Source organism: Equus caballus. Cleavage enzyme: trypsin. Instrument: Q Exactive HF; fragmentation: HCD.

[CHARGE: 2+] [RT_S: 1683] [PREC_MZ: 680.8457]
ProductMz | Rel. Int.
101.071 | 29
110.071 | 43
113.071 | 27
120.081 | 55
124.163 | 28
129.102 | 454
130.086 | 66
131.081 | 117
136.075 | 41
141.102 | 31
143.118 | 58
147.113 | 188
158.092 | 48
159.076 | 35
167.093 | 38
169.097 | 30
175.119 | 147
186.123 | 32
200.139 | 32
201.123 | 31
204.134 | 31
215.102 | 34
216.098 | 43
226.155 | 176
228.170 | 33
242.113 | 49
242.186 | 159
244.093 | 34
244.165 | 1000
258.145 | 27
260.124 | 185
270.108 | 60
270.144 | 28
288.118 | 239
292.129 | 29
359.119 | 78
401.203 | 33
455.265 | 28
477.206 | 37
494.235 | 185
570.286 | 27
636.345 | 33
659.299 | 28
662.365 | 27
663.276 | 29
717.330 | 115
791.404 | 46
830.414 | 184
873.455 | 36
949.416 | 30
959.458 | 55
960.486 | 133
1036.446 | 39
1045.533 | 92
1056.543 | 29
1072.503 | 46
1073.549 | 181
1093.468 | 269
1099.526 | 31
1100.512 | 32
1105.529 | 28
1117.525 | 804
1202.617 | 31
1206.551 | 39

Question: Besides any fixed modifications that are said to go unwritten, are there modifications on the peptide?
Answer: Yes, it is modified: carbamidomethylation on the N-terminus.

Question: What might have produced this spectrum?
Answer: [+57.0215]-TEISFRPNDPK
Reliability: 90%

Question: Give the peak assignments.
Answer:
147.113,y1 +K
244.165,y2 +P
570.286,y5 +PND
873.455,y7 +FR
960.486,y8 +S
1202.617,y10 +EI
159.076,b1 +[+57.0215]-T
288.118,b2 +E
401.203,b3 +I
791.404,b6 +SFR
1117.525,b9 +PND
129.102,y1-H2O
130.086,y1-NH3
226.155,y2-H2O
1056.543,y9-NH3
270.108,b2-H2O
1099.526,b9-H2O
131.081,a1
260.124,a2
201.123,internal-IS
120.081,imm. F

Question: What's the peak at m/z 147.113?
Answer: m/z 147.113 is y1: the last residue (K), charge 1+.

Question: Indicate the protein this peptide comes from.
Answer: Sodium/potassium-transporting ATPase subunit beta (ATP1B1, F6PN44), residues 86 to 96 (shared; other genes: 1).

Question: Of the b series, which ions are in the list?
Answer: b1, b2, b3, b6 and b9.